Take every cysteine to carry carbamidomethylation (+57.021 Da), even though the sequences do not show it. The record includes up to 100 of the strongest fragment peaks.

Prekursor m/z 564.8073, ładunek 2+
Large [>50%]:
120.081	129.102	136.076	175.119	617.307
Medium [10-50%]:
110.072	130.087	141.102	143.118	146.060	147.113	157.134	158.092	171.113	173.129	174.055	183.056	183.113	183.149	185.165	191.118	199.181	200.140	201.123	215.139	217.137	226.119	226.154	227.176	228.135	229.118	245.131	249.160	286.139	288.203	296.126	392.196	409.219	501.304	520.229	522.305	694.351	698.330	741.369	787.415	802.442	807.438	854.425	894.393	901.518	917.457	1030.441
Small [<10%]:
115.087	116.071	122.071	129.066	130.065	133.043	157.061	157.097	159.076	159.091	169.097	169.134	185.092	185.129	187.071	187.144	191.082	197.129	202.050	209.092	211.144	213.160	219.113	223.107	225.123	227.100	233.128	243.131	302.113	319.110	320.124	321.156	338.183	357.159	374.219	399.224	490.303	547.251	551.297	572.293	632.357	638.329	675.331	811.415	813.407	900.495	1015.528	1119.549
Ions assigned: y1-H2O 129.102, y1-NH3 130.087, y1 147.113, a2 201.123, b2 229.118, y3 392.196, b4 399.224, y5 617.307, y7 787.415, y8 900.495, y9 1015.528
Candidates:
- IDIGLPQMNK | fairly confident, 90%
Mods: none
Precursor mass error: -0.7 ppm
Backbone bonds with an ion: 7 of 9
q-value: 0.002
Neutral mass: 1127.600 Da

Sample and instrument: Species listed for the study: Spodoptera frugiperda and Trichoplusia ni. Experimental condition: strain: Sf21; material: cells; extract: tryptic peptides, high pH reversed-phase prefractionated; method: MaxQuant Andromeda peak list, HCD FTMS. Proteolysis: trypsin. The peak lists were processed by MaxQuant, which moves fragments of known charge to their 1+ m/z.